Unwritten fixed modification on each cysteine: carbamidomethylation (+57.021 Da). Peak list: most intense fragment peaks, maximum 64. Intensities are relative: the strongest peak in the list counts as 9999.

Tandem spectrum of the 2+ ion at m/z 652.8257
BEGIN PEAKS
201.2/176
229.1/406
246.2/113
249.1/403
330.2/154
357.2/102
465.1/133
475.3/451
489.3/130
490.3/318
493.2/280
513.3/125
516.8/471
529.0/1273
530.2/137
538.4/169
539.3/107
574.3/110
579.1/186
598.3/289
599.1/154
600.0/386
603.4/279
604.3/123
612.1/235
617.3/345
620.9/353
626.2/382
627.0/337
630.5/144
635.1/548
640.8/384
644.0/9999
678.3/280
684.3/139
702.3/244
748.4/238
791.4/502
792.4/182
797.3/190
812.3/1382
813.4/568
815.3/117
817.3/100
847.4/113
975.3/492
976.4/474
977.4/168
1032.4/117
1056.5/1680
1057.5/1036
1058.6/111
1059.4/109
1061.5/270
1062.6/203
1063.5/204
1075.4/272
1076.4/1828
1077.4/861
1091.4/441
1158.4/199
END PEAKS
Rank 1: M(+15.99)TPQEVIDEVK - 0.99
Elemental formula: C55H93N13O21S | Theoretical neutral mass: 1303.6330 Da | Explained intensity: 48% | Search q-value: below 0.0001 | Organism: Eubacterium limosum | Observed mass: 1303.637 Da
Labelled peaks:
  229.1 y2-NH3
  249.1 b2
  490.3 y4
  529.0 y9^2+
  644.0 parent-H2O^2+
  1056.5 y9
  1057.5 y9 isotope

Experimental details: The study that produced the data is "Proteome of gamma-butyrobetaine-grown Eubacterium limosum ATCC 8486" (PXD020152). Source organism: Eubacterium limosum. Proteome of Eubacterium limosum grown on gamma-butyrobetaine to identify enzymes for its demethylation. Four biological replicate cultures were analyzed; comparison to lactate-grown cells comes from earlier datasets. Recorded for this sample: strain: ATCC 8486; genome: CP019962.1; material: cells; treatment: gamma-butyrobetaine as growth substrate; dose: 50 mM; medium: defined anaerobic low salt medium. The digesting enzyme was trypsin. Mass spectrometer used: Orbitrap Fusion. Fragment masses are of low resolution, good to about 0.5 m/z.